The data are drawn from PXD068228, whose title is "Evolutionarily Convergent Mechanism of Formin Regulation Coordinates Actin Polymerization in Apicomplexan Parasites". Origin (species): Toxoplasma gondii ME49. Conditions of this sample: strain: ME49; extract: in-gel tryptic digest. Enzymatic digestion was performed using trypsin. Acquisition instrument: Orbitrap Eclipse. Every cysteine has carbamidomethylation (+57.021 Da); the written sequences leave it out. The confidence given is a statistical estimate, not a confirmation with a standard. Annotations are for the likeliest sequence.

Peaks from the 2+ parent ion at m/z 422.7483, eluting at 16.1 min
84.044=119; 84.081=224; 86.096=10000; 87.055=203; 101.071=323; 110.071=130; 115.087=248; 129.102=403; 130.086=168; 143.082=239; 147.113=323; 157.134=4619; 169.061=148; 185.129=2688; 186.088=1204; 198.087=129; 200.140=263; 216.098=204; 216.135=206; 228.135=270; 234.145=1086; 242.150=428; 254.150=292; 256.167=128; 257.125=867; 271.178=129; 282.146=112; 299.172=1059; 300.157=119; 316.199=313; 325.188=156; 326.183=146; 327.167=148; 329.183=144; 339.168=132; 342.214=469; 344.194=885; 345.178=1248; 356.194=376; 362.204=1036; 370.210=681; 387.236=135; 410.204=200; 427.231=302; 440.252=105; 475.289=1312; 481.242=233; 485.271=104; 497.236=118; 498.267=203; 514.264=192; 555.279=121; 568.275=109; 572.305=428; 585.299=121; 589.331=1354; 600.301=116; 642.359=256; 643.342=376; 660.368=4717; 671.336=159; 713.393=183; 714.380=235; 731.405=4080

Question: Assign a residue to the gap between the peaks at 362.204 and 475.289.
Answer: Gap of 113.085 observed, consistent with residue mass 113.084 for leucine or isoleucine (L/I).

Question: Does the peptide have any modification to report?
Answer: No reportable modification.

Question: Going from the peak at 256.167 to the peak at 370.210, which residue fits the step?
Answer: The distance between the peaks is 114.043, which fits the residue mass of asparagine (N), 114.043.

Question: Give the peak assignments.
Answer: 147.113 = y1 +K, 234.145 = y2 +S, 362.204 = y3 +Q, 475.289 = y4 +L, 589.331 = y5 +N, 660.368 = y6 +A, 731.405 = y7 +A, 185.129 = b2 +LA, 256.167 = b3 +A, 370.210 = b4 +N, 129.102 = y1-18, 130.086 = y1-17, 216.135 = y2-18, 344.194 = y3-18, 345.178 = y3-17, 572.305 = y5-17, 642.359 = y6-18, 643.342 = y6-17, 713.393 = y7-18, 714.380 = y7-17, 157.134 = a2, 342.214 = a4, 115.087 = internal AA-28, 143.082 = internal AA, 186.088 = internal AN, 198.087 = internal QS-18, 200.140 = internal NL-28, 216.098 = internal QS, 228.135 = internal NL, 242.150 = internal LQ, 257.125 = internal AAN, 299.172 = internal ANL, 329.183 = internal LQS, 356.194 = internal NLQ, 427.231 = internal ANLQ, 84.044 = Q-17 immonium, 84.081 = K-17 immonium, 86.096 = L/I immonium, 87.055 = N immonium, 101.071 = Q immonium

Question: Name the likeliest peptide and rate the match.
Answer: LAANLQSK 99%

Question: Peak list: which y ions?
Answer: y1, y2, y3, y4, y5, y6 and y7.

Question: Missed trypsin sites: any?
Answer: None present.

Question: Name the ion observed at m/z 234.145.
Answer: The ion y2 accounts for m/z 234.145: the last 2 residues (SK), charge 1+.

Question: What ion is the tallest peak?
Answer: The ion L/I immonium gives the peak at m/z 86.096; it corresponds to the immonium ion of leucine or isoleucine.